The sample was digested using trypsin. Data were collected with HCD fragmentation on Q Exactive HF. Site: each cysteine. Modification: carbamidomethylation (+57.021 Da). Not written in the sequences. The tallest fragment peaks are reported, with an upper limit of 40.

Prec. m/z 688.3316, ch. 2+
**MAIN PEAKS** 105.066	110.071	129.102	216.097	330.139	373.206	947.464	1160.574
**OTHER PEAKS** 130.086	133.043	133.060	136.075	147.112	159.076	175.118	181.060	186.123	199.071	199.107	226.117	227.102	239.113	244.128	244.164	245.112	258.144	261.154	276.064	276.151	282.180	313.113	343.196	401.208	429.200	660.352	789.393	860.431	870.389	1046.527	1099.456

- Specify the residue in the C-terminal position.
  K = lysine.

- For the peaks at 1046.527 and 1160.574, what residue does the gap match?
  They sit 114.047 apart, and that matches asparagine (N) (residue mass 114.043).

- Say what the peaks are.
  y1 (147.112); y2 (276.151); y3 (373.206); y6 (660.352); y7 (789.393); y8 (860.431); y9 (947.464); y10 (1046.527); y11 (1160.574); b2 (216.097); b3 (330.139); y1-H2O (129.102); y1-NH3 (130.086); y2-H2O (258.144); b2-NH3 (199.071); b3-NH3 (313.113); int(SA) (159.076); int(PE-CO) (199.107); int(PE) (227.102)

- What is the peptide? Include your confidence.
  SQNVSAESSIPEK
Match probability: 0.90
Not ruled out: none in contention

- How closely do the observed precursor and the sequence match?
  We calculate m/z 688.3386, so the error is -10.2 ppm.

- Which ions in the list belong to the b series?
  b2 and b3.

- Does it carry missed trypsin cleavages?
  None.